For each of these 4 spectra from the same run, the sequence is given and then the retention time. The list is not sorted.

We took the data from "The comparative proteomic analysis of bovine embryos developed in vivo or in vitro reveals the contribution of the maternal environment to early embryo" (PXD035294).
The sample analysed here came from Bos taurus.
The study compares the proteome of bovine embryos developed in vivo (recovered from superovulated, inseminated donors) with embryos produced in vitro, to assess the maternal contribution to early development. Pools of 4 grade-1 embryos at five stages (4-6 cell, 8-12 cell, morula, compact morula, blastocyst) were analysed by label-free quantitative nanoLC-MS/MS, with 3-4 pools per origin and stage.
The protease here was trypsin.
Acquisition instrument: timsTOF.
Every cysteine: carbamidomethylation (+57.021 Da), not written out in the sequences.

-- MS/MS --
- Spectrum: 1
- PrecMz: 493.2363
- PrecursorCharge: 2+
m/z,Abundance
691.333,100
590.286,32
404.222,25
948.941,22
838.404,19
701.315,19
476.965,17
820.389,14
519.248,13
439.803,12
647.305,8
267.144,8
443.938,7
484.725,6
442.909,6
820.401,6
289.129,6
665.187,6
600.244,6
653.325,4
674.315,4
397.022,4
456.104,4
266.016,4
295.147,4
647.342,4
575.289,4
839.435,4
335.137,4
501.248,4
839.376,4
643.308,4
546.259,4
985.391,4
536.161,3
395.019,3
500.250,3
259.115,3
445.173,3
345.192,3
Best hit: FFTADTGAR (prob. 99%)
Labelled peaks: a2 (267.144), b2 (295.147), y4 (404.222), p-NH3 2+ (484.725), y5 (519.248), y6 (590.286), y7-NH3 (674.315), y7 (691.333), y8-H2O (820.401), y8 (838.404)
RT: 25.7 min

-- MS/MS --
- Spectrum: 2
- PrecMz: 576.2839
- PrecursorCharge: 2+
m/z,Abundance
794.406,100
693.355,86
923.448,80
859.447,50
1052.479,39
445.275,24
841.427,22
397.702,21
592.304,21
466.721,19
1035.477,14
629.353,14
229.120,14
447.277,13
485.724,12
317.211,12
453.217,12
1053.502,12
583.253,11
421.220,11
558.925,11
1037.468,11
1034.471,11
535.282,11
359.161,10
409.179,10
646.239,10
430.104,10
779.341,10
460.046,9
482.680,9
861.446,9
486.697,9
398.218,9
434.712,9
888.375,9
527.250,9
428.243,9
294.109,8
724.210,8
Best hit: VEETTM[Oxidation]QGLK (prob. 99%)
Labelled peaks: b2 (229.120), y3 (317.211), y7 2+ (397.702), y4-NH3 (428.243), y4 (445.275), y8-H2O 2+ (453.217), y5 (592.304), y6-CH4SO (629.353), y6 (693.355), y7 (794.406), y8-CH4SO (859.447), y8 (923.448), y9-H2O (1034.471), y9-NH3 (1035.477), y9 (1052.479)
RT: 9.3 min

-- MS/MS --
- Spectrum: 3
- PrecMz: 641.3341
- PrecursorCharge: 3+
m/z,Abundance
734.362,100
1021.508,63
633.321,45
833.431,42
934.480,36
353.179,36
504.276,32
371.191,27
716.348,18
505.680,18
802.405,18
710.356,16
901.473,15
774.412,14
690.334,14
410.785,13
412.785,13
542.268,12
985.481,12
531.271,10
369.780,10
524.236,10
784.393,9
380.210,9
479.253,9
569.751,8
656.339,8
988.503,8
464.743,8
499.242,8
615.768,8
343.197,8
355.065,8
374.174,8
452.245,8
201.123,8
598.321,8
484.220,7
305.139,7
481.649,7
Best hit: ELQVQGFVSTVTELSER (prob. 99%)
Labelled peaks: int(TV) (201.123), a3 (343.197), b3-H2O (353.179), b3 (371.191), b4-H2O (452.245), y4 (504.276), b5 (598.321), y5 (633.321), y6-H2O (716.348), y6 (734.362), a7 (774.412), b7-H2O (784.393), b7 (802.405), y7 (833.431), b8 (901.473), y8 (934.480), b9 (988.503), y9 (1021.508)
RT: 85.0 min

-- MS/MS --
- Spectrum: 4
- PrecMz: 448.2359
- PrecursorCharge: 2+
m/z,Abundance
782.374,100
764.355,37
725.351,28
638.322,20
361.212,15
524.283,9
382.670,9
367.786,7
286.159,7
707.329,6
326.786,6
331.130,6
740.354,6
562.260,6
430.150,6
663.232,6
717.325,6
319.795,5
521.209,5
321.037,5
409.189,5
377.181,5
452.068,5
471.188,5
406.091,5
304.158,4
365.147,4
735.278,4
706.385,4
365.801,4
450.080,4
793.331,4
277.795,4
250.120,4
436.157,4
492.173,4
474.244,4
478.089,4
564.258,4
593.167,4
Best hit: IGSNYSVR (prob. 99%)
Labelled peaks: int(SNY) (365.147), y4 (524.283), y5 (638.322), y6 (725.351), y7-H2O (764.355), y7 (782.374)
RT: 12.5 min